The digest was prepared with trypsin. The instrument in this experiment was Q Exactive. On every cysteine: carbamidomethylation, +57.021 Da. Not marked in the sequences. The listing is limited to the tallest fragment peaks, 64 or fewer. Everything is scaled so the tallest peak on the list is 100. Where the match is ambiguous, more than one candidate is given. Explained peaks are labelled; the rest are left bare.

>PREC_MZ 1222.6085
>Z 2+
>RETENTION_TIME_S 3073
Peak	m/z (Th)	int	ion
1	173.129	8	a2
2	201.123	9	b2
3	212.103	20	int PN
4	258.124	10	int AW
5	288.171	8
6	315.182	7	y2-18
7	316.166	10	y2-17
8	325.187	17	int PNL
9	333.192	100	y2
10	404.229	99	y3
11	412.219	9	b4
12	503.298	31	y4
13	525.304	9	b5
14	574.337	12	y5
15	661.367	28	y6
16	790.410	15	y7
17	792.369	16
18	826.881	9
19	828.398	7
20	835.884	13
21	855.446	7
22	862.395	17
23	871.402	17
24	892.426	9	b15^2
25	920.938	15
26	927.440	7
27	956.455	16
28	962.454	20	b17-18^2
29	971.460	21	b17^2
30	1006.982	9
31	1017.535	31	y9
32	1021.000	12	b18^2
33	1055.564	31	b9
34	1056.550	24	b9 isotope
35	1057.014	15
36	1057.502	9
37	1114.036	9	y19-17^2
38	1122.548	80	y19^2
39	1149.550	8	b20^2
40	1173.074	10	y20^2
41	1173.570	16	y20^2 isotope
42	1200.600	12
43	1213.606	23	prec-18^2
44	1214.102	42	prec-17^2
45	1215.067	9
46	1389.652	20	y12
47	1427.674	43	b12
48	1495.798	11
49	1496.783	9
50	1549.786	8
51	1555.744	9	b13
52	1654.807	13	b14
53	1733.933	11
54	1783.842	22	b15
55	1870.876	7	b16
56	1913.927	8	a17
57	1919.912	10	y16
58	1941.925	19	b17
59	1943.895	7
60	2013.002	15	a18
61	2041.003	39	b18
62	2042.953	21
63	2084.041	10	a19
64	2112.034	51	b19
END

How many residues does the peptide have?
Length: 21 residues.

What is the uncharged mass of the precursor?
Applying (m/z − 1.00728) × 2 yields 2443.202 Da.

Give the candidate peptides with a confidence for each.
{"VTPNLSTWRPCDQVESAVAWK": 0.99}

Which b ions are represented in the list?
b2, b4, b5, b9, b12, b13, b14, b15, b16, b17, b18, b19 and b20.

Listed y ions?
y2, y3, y4, y5, y6, y7, y9, y12, y16, y19 and y20.

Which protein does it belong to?
Transketolase (tkt, A0A6L9JJE9), residues 484 to 504.